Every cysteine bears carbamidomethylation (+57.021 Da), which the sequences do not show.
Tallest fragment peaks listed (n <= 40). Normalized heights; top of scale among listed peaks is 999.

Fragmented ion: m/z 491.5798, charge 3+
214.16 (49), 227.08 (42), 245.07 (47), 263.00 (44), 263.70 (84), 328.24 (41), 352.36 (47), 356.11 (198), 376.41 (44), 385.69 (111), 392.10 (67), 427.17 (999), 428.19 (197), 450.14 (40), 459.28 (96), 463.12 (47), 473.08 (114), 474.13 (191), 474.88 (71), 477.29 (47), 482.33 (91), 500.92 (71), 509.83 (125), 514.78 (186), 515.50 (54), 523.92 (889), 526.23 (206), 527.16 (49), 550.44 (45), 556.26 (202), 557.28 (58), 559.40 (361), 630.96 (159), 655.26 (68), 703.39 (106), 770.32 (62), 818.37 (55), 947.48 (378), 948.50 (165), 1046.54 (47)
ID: IVTEIFDEVAEAH
Estimated confidence: firm
PTMs: none | Formula: C66H101N15O23 | Precursor mass error: -1.3 ppm | Source protein: Lysine--tRNA ligase, heat inducible (lysU, P0A8N6) | Species: Escherichia coli | Neutral mass: 1471.718 Da
Peak identities: 214.16 = y4^2+; 227.08 = y2; 263.70 = y5^2+; 328.24 = y6^2+; 352.36 = b6^2+; 356.11 = y3; 385.69 = y7^2+; 427.17 = y4; 428.19 = y4 isotope; 450.14 = y8-H2O^2+; 459.28 = y8^2+; 474.13 = b8^2+; 514.78 = b9-H2O^2+; 523.92 = b9^2+; 526.23 = y5; 527.16 = y5 isotope; 550.44 = b10-H2O^2+; 556.26 = b5; 557.28 = b5 isotope; 559.40 = b10^2+; 630.96 = y11^2+; 655.26 = y6; 703.39 = b6; 770.32 = y7; 818.37 = b7; 947.48 = b8; 948.50 = b8 isotope; 1046.54 = b9

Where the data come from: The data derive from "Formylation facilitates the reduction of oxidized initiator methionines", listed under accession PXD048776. Species: Escherichia coli. Proteins were subjected to digestion with trypsin. The peptide ions were fragmented by CID. MS2 resolution: low (0.5 m/z tolerance).